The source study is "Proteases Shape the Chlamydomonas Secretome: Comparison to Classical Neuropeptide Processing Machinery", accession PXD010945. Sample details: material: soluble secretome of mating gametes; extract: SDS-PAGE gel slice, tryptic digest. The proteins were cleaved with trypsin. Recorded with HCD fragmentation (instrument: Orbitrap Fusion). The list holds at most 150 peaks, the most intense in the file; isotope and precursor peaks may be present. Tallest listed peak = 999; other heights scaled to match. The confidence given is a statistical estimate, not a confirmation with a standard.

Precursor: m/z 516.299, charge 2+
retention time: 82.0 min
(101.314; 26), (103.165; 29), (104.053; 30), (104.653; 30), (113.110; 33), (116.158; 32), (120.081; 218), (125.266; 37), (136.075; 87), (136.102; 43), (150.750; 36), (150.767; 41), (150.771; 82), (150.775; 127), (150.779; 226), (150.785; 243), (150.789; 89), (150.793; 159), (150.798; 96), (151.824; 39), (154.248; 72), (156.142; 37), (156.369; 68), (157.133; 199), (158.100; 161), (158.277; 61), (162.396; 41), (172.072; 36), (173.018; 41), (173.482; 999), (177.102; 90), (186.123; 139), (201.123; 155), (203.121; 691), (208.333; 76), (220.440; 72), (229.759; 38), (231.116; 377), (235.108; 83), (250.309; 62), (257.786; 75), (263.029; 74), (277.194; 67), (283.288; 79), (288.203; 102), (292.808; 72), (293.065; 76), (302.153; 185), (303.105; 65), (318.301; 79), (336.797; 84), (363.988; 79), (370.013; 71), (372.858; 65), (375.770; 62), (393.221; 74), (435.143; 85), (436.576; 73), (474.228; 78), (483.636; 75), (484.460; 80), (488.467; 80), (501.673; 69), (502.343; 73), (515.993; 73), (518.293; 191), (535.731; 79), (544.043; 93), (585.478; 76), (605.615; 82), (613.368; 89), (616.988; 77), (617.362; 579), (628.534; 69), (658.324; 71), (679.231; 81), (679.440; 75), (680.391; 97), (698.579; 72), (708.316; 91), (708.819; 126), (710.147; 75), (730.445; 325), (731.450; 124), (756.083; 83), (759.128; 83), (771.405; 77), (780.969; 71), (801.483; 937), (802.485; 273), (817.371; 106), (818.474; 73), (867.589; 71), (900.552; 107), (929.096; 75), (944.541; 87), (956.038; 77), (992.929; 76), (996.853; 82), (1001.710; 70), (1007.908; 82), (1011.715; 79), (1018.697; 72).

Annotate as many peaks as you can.
y7 = 801.483, a2 = 203.121, y5 = 617.362, b2 = 231.116, y6 = 730.445, y7 iso1 = 802.485, y4 = 518.293, b3 = 302.153, y6 iso1 = 731.450, y8 = 900.552, y2 = 288.203, imm M = 104.053

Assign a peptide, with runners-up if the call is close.
MVAIVTELR (99%)

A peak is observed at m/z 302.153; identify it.
m/z 302.153 is identified as b3, representing the first 3 residues (MVA), charge 1+.